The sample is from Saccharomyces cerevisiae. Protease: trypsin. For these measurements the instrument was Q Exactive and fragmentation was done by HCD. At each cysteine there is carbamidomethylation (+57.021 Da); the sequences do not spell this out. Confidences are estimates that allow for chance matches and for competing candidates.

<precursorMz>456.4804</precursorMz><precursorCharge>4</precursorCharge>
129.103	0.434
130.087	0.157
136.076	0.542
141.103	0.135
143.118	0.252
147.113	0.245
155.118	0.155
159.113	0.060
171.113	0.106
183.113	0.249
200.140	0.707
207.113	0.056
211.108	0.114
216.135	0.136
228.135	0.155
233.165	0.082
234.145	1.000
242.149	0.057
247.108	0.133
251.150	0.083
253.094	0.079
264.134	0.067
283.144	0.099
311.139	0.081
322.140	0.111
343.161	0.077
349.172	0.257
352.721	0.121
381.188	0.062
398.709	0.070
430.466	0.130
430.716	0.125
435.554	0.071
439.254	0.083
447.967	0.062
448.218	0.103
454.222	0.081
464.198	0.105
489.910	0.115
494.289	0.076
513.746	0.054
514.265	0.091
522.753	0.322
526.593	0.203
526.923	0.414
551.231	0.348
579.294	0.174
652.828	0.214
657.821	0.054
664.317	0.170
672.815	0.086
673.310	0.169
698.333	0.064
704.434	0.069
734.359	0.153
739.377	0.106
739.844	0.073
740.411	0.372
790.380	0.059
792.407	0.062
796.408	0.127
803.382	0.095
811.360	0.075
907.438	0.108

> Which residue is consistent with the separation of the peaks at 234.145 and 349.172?
The separation is 115.027, consistent with aspartate (D) at residue mass 115.027.

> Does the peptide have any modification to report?
Yes, deamidation on N12.

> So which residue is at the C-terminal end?
Lysine, symbol K.

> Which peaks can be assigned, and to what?
147.11 y1; 234.15 y2; 349.17 y3; 464.20 y4; 551.23 y5; 664.32 y6; 792.41 y7; 907.44 y8; 454.22 y8²⁺; 522.75 y9²⁺; 579.29 y10²⁺; 652.83 y11²⁺; 435.55 y11³⁺; 734.36 y12²⁺; 489.91 y12³⁺; 228.14 b2; 129.10 y1-H2O; 130.09 y1-NH3; 216.14 y2-H2O; 513.75 y9-H2O²⁺; 211.11 b2-NH3; 200.14 a2; 242.15 internal-LQ; 251.15 internal-IH; 253.09 internal-HD; 283.14 internal-YF-CO; 311.14 internal-YF; 381.19 internal-HDK; 136.08 imm Y

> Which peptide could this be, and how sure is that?
NLQYFIHDKISN[+0.9840]DSK 99%

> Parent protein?
5'-3' exoribonuclease 1 (XRN1, P22147), residues 146 to 160.